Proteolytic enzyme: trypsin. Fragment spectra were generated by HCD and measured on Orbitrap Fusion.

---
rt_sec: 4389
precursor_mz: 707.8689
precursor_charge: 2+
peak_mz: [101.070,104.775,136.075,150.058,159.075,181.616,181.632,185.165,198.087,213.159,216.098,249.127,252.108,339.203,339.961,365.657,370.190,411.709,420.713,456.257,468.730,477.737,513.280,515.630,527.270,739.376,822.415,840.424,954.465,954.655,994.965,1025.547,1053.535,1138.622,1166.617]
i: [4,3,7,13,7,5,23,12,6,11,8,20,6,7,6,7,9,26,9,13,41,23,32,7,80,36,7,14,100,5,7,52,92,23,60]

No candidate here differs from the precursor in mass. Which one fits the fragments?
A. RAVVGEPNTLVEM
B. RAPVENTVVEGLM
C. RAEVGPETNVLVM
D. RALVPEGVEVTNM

Best fit: C
Matched b and y ions by option: 1 for A, 1 for B, 13 for C and 1 for D.

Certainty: very high
Ions assigned: 150.058 y1+ +M | 249.127 y2+ +V | 456.257 b4+ | 513.280 b5+ +G | 739.376 b7+ +PE | 370.190 b7++ | 840.424 b8+ +T | 420.713 b8++ | 954.465 b9+ +N | 477.737 b9++ | 1053.535 b10+ +V | 527.270 b10++ | 1166.617 b11+ +L | 822.415 b8-H2O+ | 411.709 b8-H2O++ | 468.730 b9-H2O++ | 1138.622 a11+ | 185.165 int(VL-CO) | 198.087 int(TN-H2O) | 213.159 int(VL) | 216.098 int(TN)